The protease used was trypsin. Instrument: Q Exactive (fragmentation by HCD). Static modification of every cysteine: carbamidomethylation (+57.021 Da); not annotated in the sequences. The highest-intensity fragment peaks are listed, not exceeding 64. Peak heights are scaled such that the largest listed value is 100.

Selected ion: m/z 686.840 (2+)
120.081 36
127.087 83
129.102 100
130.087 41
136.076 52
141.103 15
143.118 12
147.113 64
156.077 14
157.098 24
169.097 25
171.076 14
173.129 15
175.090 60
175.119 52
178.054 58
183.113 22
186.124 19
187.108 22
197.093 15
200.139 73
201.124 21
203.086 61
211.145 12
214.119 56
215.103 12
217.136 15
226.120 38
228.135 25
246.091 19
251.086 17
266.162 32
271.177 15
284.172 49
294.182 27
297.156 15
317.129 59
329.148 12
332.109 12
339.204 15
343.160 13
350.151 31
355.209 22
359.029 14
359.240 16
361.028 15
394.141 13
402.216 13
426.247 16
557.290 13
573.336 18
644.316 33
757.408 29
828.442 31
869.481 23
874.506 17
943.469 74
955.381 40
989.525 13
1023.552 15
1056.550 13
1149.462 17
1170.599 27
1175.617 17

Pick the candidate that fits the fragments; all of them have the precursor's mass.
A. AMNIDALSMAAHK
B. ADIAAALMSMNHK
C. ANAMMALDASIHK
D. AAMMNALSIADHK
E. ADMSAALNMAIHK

AMNIDALSMAAHK, candidate A. Counting the matched b and y ions gives 13 for A, 2 for B, 2 for C, 2 for D and 2 for E.

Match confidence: 99%
Peak labels:
y1-H2O: 129.102
y9: 943.469
y1: 147.113
b2: 203.086
a2: 175.090
b3: 317.129
y2: 284.172
y1-NH3: 130.087
y6: 644.316
y2-H2O: 266.162
y8: 828.442
y7: 757.408
y11: 1170.599
y3: 355.209
y4: 426.247
internal NID: 343.160
y5: 557.290
y10: 1056.550